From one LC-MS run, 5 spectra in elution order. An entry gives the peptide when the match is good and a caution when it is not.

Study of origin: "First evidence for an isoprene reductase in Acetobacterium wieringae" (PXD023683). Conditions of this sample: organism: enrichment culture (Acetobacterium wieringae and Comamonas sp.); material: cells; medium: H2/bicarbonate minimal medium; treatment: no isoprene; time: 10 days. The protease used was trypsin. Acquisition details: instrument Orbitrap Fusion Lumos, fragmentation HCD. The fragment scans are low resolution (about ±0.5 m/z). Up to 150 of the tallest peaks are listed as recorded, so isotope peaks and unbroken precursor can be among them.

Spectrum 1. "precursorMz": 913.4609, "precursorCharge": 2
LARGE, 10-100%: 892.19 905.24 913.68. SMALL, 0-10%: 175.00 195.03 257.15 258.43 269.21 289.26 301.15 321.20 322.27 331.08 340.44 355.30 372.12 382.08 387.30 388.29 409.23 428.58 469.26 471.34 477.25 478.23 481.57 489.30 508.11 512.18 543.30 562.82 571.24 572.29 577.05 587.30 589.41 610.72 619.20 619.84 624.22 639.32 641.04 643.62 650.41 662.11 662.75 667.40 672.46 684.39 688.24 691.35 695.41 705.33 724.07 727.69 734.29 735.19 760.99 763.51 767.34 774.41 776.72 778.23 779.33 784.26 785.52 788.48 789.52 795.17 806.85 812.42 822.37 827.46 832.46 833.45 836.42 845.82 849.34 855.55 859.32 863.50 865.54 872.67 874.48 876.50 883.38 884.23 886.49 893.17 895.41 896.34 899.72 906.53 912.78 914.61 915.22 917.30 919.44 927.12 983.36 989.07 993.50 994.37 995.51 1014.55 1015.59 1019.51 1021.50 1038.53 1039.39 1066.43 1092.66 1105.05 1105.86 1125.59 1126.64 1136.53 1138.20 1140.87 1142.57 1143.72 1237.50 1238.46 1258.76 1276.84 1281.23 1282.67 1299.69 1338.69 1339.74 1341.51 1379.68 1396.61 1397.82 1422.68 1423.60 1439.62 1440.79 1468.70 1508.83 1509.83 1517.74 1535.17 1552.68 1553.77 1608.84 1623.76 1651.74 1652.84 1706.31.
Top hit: (+43.01)-GAEAVGRQPEAQSDIVR [moderate, 75%]
Peak identities: 301.15 (b3); 387.30 (y3); 388.29 (y3 isotope); 763.51 (y14++); 788.48 (y7); 789.52 (y7 isotope); 1014.55 (y9); 1015.59 (y9 isotope); 1338.69 (y12-NH3); 1339.74 (y12-NH3 isotope); 1439.62 (b14); 1440.79 (b14 isotope)

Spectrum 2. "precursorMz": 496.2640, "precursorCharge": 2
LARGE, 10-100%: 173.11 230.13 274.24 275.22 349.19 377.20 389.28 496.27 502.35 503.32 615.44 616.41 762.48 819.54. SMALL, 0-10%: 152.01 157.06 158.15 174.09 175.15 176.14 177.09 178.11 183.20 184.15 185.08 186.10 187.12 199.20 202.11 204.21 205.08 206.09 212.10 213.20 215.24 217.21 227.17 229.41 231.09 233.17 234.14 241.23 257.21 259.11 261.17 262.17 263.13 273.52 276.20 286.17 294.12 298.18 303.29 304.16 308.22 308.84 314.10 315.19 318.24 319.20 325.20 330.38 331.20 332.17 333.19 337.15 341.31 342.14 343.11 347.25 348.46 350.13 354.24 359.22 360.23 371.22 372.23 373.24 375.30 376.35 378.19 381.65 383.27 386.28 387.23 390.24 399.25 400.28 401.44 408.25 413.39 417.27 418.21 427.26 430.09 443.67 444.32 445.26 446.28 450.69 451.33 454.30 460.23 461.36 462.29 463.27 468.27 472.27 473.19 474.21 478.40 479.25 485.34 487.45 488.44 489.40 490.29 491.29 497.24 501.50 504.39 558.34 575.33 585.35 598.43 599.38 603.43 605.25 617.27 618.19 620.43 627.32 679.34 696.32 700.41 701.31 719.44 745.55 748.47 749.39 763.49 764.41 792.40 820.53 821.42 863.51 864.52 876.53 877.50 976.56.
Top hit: N(+0.98)GGFLLDVR [very high, 98%]
Formula: C44H70N12O14; Share of listed intensity explained: 62%
Peak identities: 173.11 (b2); 175.15 (y1); 212.10 (b3-H2O); 230.13 (b3); 257.21 (y2-NH3); 274.24 (y2); 349.19 (a4); 359.22 (b4-H2O); 360.23 (b4-H2O isotope); 377.20 (b4); 378.19 (b4 isotope); 389.28 (y3); 390.24 (y3 isotope); 462.29 (a5); 472.27 (b5-H2O); 473.19 (b5-H2O isotope); 490.29 (b5); 491.29 (b5 isotope); 502.35 (y4); 503.32 (y4 isotope); 615.44 (y5); 616.41 (y5 isotope); 762.48 (y6); 763.49 (y6 isotope); 819.54 (y7); 820.53 (y7 isotope); 876.53 (y8); 877.50 (y8 isotope)

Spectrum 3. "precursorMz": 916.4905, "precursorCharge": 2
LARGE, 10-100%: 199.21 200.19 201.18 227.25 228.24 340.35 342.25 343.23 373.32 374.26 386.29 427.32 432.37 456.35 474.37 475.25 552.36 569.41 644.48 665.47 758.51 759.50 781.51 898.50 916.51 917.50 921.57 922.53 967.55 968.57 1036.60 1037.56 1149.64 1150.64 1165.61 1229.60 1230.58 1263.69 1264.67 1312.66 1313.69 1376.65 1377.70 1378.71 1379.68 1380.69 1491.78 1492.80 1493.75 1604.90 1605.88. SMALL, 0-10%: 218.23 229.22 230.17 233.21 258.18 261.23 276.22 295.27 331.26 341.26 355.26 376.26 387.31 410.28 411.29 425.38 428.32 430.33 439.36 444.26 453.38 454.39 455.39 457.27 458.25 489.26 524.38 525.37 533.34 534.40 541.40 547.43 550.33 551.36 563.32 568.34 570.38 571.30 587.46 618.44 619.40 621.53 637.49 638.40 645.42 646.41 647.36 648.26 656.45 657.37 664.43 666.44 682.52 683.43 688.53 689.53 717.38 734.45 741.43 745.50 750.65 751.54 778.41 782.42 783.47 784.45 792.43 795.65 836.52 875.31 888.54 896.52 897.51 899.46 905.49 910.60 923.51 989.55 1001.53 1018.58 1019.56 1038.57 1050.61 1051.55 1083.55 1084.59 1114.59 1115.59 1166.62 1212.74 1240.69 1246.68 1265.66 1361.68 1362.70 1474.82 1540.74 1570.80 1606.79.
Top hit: LLLLDNIDYN(+0.98)GLTPEK [moderate, 80%]; alternatively LLLLDNIDYNGLTPEK isolated at M+1 [very low, 10%]
Peak identities (top candidate): 199.21 (a2); 227.25 (b2); 258.18 (y2-H2O); 276.22 (y2); 340.35 (b3); 355.26 (y3-H2O); 373.32 (y3); 374.26 (y3 isotope); 425.38 (a4); 453.38 (b4); 456.35 (y4-H2O); 474.37 (y4); 475.25 (y4 isotope); 569.41 (y5-H2O); 587.46 (y5); 644.48 (y6); 645.42 (y6 isotope); 664.43 (b6-H2O); 665.47 (b6-NH3); 666.44 (b6-NH3 isotope); 682.52 (b6); 741.43 (y7-H2O); 759.50 (y7); 795.65 (b7); 905.49 (y8-NH3); 910.60 (b8); 922.53 (y8); 923.51 (y8 isotope); 1019.56 (y9-H2O); 1037.56 (y9); 1038.57 (y9 isotope); 1150.64 (y10); 1246.68 (y11-H2O); 1264.67 (y11); 1265.66 (y11 isotope); 1361.68 (y12-H2O); 1379.68 (y12); 1380.69 (y12 isotope); 1474.82 (y13-H2O); 1492.80 (y13); 1493.75 (y13 isotope); 1605.88 (y14); 1606.79 (y14 isotope)

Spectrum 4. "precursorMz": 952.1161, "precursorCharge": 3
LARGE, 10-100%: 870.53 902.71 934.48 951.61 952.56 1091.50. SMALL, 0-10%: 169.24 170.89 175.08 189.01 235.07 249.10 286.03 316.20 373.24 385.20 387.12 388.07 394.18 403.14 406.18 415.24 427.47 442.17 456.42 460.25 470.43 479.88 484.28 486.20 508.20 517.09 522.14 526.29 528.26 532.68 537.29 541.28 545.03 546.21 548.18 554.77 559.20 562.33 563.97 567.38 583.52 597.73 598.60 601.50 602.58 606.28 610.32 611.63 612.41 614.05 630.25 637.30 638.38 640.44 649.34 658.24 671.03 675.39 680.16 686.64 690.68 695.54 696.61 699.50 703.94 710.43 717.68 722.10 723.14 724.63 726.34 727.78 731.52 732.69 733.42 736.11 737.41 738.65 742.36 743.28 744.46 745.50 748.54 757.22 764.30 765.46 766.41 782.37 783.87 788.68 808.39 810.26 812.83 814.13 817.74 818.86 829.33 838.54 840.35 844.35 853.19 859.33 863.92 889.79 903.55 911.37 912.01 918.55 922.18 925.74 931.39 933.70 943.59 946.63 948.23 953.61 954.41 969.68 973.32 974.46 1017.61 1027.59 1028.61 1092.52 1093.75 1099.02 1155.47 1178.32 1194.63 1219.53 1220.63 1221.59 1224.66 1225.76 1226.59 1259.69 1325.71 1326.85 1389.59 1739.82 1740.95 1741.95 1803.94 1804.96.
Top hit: VADTN(+0.98)GVYMVPAFVGLGAPHWDM(+15.99)YAR [high, 85%]
Formula: C130H188N32O37S2; Share of listed intensity explained: 13%
Peak identities: 175.08 (y1); 286.03 (b3); 387.12 (b4); 484.28 (b5-H2O); 541.28 (b6-H2O); 559.20 (b6); 658.24 (b7); 695.54 (y12++); 840.35 (y6-NH3); 902.71 (y16++); 931.39 (b19++); 1017.61 (y18++); 1091.50 (y8); 1099.02 (y19++); 1389.59 (y12); 1803.94 (y16); 1804.96 (y16 isotope)

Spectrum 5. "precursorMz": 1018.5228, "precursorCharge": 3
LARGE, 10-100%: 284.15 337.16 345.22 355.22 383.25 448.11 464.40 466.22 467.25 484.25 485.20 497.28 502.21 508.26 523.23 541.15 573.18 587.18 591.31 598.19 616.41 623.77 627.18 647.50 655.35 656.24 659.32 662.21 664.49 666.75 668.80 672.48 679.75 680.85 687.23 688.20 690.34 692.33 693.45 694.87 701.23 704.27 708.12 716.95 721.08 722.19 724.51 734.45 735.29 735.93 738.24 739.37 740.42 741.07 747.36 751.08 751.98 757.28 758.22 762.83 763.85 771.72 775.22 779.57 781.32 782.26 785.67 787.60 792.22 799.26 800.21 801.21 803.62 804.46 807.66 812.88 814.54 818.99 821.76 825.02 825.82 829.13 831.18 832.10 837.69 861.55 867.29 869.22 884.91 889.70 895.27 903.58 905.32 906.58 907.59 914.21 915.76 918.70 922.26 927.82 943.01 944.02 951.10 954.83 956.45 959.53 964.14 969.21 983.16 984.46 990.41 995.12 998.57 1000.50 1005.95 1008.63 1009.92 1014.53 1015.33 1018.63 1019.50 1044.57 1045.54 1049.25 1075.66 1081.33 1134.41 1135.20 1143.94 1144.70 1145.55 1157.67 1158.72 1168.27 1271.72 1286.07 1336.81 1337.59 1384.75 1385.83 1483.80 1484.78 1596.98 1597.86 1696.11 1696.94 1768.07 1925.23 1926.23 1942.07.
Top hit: EN(-17.03)GVTGGGLPTYGTAVLVNIINEHGVYPTK [low, 60%]
Peak identities: 284.15 (b3); 345.22 (y3); 355.22 (a4); 383.25 (b4); 466.22 (b5-H2O); 484.25 (b5); 508.26 (y4); 523.23 (b6-H2O); 655.35 (b8); 664.49 (y6); 740.42 (a9); 1044.57 (y9); 1143.94 (y21++); 1157.67 (y10); 1158.72 (y10 isotope); 1384.75 (y12); 1483.80 (y13); 1484.78 (y13 isotope); 1596.98 (y14); 1597.86 (y14 isotope)